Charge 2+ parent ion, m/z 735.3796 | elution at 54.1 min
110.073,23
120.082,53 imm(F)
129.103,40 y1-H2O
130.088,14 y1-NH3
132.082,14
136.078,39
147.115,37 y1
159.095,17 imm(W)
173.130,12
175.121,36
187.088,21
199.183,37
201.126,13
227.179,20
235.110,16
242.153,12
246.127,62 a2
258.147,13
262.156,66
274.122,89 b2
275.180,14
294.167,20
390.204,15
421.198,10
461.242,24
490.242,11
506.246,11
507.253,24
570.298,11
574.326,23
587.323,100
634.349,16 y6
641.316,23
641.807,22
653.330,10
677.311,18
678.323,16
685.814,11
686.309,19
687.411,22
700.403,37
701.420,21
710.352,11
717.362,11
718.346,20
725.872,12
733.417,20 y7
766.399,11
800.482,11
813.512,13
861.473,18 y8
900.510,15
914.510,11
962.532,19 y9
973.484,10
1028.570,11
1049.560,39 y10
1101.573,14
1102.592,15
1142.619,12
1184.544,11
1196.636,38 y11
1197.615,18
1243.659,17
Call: SWFSTQVDTVATK - near certain, 99%
Theoretical neutral mass: 1468.7198 Da; Error: +16.9 ppm; Matched intensity: 31%; Bond coverage: 7 of 12; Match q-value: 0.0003; Protein match: Amino acid transporter heavy chain SLC3A2 (SLC3A2, P08195); Position in protein: 317-329; Species: Homo sapiens; Termini: one end was not made by the enzyme

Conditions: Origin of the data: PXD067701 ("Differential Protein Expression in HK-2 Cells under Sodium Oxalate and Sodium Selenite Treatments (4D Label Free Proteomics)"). Organism(s): Homo sapiens. Sample details: strain: HK-2; material: cells; treatment: sodium oxalate. Protein digestion was performed with trypsin. Acquisition: HCD on Q Exactive.